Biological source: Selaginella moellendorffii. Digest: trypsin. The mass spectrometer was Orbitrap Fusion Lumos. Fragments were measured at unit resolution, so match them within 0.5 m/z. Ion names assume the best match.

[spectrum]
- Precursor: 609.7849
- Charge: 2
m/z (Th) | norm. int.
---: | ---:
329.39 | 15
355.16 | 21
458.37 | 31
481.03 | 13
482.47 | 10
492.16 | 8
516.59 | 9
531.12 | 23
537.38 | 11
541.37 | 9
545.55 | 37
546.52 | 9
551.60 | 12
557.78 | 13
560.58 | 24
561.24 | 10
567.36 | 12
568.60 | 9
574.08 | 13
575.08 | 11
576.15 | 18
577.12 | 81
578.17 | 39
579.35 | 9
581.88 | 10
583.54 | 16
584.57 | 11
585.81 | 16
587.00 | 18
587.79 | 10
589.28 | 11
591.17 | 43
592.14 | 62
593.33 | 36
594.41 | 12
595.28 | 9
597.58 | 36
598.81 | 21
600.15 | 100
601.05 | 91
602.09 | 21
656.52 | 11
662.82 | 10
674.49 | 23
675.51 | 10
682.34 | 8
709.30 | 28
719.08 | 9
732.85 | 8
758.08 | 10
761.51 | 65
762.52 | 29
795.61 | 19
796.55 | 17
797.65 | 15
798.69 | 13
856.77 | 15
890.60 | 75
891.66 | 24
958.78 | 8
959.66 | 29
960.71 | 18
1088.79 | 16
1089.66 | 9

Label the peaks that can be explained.
890.60 is y8, 761.51 is y7, 545.55 is y5 or b6, 458.37 is y4 or b5, 762.52 is y7 isotope, 891.66 is y8 isotope, 674.49 is y6 or b7, 531.12 is y10++, 329.39 is b4, 656.52 is b7-H2O or y6-H2O

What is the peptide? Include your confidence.
SAGIESESPDAR
Confidence in the match: 98%

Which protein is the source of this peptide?
Uncharacterized protein ycf2 (ycf2, C7B2F6), residues 1787 to 1798; the same sequence is also encoded elsewhere (other genes: 1).